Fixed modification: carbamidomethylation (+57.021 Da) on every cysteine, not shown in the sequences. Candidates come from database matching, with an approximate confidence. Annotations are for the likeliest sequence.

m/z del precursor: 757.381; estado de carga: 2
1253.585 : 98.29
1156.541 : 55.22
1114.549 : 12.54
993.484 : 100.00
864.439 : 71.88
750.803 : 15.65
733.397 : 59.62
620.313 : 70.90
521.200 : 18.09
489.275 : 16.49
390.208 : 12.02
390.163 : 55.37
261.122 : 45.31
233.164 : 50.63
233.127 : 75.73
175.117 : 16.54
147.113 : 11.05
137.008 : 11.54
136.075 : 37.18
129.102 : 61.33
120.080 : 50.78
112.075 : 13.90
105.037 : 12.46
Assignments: {"y1+ +R": 175.12, "y3+ +TN": 390.21, "y4+ +V": 489.28, "y5+ +M": 620.31, "y6+ +L": 733.40, "y7+ +M": 864.44, "y8+ +E": 993.48, "y9+ +Y": 1156.54, "y10+ +P": 1253.59, "a2+": 233.16, "int(PY-CO)": 233.13, "int(PY)": 261.12, "int(PYE)": 390.16, "int(PYEM)": 521.20, "immonium F": 120.08, "immonium Y": 136.08}
Match: IFPYEMLMVTNR, 99%
PTMs: none; Monoisotopic mass: 1512.7469 Da; Share of listed intensity explained: 86%; Cleavages seen: 9 of 11; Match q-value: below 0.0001; Measured neutral mass: 1512.747 Da; Order not fixed by the main ion series: I1-F2, T10-N11

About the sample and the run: Organisms in this study: Macaca mulatta and Rattus norvegicus. Experimental condition: material: dorsolateral prefrontal cortex; time: 7 years of age; age group: young; extract: heat-stable fraction, total lysate (unenriched). Cleaved with trypsin. Run on Q Exactive.